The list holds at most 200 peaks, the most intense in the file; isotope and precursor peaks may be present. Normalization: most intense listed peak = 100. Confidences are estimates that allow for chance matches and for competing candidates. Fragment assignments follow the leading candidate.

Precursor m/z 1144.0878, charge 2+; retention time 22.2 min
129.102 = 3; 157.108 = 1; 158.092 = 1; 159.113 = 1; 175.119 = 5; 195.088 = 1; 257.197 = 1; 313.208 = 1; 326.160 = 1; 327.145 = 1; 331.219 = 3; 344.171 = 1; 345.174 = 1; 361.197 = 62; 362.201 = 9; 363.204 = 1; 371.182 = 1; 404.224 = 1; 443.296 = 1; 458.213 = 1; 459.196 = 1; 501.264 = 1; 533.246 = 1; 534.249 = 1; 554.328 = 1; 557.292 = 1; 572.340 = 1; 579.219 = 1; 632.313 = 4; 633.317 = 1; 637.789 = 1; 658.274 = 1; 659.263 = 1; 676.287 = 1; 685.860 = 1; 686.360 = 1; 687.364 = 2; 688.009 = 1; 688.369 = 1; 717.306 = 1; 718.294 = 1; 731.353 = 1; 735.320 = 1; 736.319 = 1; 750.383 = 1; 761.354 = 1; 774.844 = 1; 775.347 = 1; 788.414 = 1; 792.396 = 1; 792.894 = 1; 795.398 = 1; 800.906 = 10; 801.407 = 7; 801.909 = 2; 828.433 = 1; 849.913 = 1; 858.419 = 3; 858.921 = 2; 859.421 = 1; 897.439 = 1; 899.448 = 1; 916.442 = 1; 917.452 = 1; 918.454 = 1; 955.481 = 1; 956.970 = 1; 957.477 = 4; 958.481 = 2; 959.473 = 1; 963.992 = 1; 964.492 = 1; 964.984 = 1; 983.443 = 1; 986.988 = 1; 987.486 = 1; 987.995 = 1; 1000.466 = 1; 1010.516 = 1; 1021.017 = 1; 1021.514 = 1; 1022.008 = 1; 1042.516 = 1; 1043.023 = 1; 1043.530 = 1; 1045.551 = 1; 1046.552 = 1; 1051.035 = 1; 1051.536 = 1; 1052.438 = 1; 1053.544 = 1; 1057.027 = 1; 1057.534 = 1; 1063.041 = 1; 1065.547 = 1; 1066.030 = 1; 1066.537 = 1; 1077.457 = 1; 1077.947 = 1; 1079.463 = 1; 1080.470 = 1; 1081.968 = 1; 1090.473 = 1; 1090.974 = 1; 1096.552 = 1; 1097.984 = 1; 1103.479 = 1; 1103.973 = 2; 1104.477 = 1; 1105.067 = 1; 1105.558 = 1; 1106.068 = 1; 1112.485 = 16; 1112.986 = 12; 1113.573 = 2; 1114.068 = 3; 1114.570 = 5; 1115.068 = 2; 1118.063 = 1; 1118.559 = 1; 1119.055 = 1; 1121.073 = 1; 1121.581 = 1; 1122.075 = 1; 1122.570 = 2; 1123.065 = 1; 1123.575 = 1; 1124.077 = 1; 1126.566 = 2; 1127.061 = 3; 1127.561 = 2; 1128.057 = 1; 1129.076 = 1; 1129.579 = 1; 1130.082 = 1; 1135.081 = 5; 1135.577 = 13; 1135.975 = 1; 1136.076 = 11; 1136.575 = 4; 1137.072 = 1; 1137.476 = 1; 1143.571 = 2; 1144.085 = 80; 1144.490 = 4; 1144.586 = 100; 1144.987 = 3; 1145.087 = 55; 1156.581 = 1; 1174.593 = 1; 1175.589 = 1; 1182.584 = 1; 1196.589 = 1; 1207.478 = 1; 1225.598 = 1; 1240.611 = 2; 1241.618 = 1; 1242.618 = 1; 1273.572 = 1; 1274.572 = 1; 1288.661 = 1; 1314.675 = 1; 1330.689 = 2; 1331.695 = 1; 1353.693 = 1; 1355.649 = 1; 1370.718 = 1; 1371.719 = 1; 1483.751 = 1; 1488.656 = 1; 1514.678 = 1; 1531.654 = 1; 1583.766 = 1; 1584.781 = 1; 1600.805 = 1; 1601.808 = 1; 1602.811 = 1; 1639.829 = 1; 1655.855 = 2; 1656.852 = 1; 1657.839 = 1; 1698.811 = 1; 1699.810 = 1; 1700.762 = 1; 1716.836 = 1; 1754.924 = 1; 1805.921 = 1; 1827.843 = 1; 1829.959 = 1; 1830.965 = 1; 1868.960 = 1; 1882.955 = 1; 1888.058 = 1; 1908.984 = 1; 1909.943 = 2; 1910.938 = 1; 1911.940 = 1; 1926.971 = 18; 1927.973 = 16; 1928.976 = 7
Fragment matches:
y1	175.119
y2	361.197
y4	533.246
y5	632.313
y6	761.354
y8	957.477
y9	1113.573
y9^2	557.292
y10	1242.618
y11	1370.718
y11^2	685.860
y12^2	750.383
y13	1600.805
y13^2	800.906
y14^2	858.419
y16^2	986.988
y17^2	1051.035
b4	443.296
b5	572.340
b6	687.364
b7	788.414
b8	917.452
b9	1045.551
b10	1174.593
b11	1330.689
b14	1655.855
b14^2	828.433
b15	1754.924
b17	1926.971
b17^2	963.992
b18^2	1057.027
y1-H2O	157.108
y1-NH3	158.092
y2-NH3	344.171
y3-H2O	458.213
y3-NH3	459.196
y9-NH3	1096.552
y10-NH3	1225.598
y11-NH3	1353.693
y13-NH3	1583.766
y13-NH3^2	792.396
y14-NH3	1698.811
y14-NH3^2	849.913
y15-NH3	1827.843
y17-NH3^2	1042.516
b5-H2O	554.328
b8-H2O	899.448
b10-H2O	1156.581
b17-NH3	1909.943
b17-NH3^2	955.481
a2	159.113
p-H2O^2	1135.081
p-NH3^2	1135.577
p^2	1144.085
internal KK	257.197
internal KKED	501.264
y2-NH3 iso1	345.174
y2 iso1	362.201
y2 iso2	363.204
y4 iso1	534.249
y5 iso1	633.317
y11^2 iso1	686.360
b6 iso1	688.369
y13-NH3^2 iso1	792.894
y13^2 iso1	801.407
y13^2 iso2	801.909
y14^2 iso1	858.921
y14^2 iso2	859.421
b8 iso1	918.454
y8 iso1	958.481
b17^2 iso1	964.492
y16^2 iso1	987.486
y16^2 iso2	987.995
y17-NH3^2 iso1	1043.023
y17-NH3^2 iso2	1043.530
b9 iso1	1046.552
y17^2 iso1	1051.536
b18^2 iso1	1057.534
p-NH3^2 iso1	1136.076
p-NH3^2 iso2	1136.575
p-NH3^2 iso3	1137.072
p^2 iso1	1144.586
p^2 iso2	1145.087
b10 iso1	1175.589
b11 iso1	1331.695
y11 iso1	1371.719
y13-NH3 iso1	1584.781
y13 iso1	1601.808
y13 iso2	1602.811
b14 iso1	1656.852
y14-NH3 iso1	1699.810
b17-NH3 iso1	1910.938
b17-NH3 iso2	1911.940
b17 iso1	1927.973
b17 iso2	1928.976
Proposed sequence: SVKKEDTEKERPVEVGDWR, 99%
Molecular formula: C98H159N29O34
Mass error: +0.3 ppm
Share of listed intensity explained: 81%
Protein's organism: Homo sapiens
Order taken from the database: S1-V2, P12-V13, G16-D17

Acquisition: The sample comes from Homo sapiens. Recorded for this sample: clinical group: histologically normal; time: fetal; material: heart; extract: basic reversed-phase peptide fractionation; method: basic reversed-phase fractionation, LTQ Orbitrap Elite; fraction: 05. Digestion: trypsin. Which fragmentation method? HCD.